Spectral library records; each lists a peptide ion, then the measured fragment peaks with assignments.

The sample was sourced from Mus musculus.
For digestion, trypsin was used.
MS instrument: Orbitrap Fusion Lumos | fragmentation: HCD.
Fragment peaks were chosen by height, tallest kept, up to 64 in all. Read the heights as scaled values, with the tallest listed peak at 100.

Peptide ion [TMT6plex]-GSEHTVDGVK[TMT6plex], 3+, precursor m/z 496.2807
136.062 4
152.056 10
155.117 3
173.128 16
175.118 3
176.082 3
176.159 3
178.200 32
178.207 8
179.094 2
180.842 2
184.546 2
193.109 3
211.024 3
229.316 3
230.170 31 tag ion
235.481 2
239.113 2 HT internal
275.409 3
304.692 3
306.668 12
311.661 4 b4-H2O++
313.429 3
320.666 57 b4++
331.606 3
348.187 18
348.689 19
349.177 16
357.193 5
357.694 10
362.185 30 b5-H2O++
362.686 31
369.871 3
371.190 24 b5++
371.691 25
374.223 7 b2
376.275 58 y1
397.721 24
398.223 27
460.728 3
469.232 9 b7-H2O++
475.271 20 a3
475.344 5 y2
478.237 3 b7++
478.739 5
482.764 3
484.284 3
490.611 15
498.244 4
503.266 100 b3
505.317 3
507.250 3
517.507 3
532.365 50 y3
557.012 3
612.330 11 a4
629.383 4 y4-H2O
636.391 7
640.324 15 b4
647.392 47 y4
705.195 3
746.460 11 y5
747.463 15
847.509 7 y6
Est. probability: 99%

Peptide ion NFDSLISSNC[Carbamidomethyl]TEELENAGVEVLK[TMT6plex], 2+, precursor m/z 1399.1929
120.081 15 imm(F)
173.128 7 SL-CO internal
178.198 11
178.205 25
201.123 12 SL internal
203.066 7 DS internal
217.097 6
228.134 5 AGV internal
230.170 35 tag ion
234.124 45 a2
245.092 11 b2-NH3
262.119 57 b2
263.102 6 FD internal
270.145 6
280.129 5
298.140 14 DSL-H2O internal
302.186 5
316.150 9 DSL internal
330.181 8
332.124 12 FDS-H2O internal
342.109 5
350.135 11 FDS internal
359.135 8 b3-H2O
360.119 11 b3-NH3
376.276 100 y1
377.146 23 b3
417.213 4
419.156 6
429.141 13
445.208 18
446.167 40 b4-H2O
447.150 9 b4-NH3
464.178 31 b4
471.219 5
489.360 74 y2
514.229 12
531.256 13
532.240 8
542.224 10
549.267 13 a5
559.251 22 b5-H2O
577.261 13 b5
588.428 45 y3
690.346 6 b6
699.460 9 y4-H2O
717.471 54 y4
816.539 16 y5
873.560 70 y6
944.597 42 y7
1041.616 5 y8-NH3
1042.617 6 y8-NH3 M+1
1058.640 39 y8
1169.671 6 y9-H2O
1170.668 10
1187.682 29 y9
1188.685 34 y9 M+1
1300.766 17 y10
1301.769 20 y10 M+1
1412.791 6 y11-NH3
1429.805 9 y11
1430.812 16 y11 M+1
1559.853 7
1660.897 7
1820.929 4
Est. probability: 99%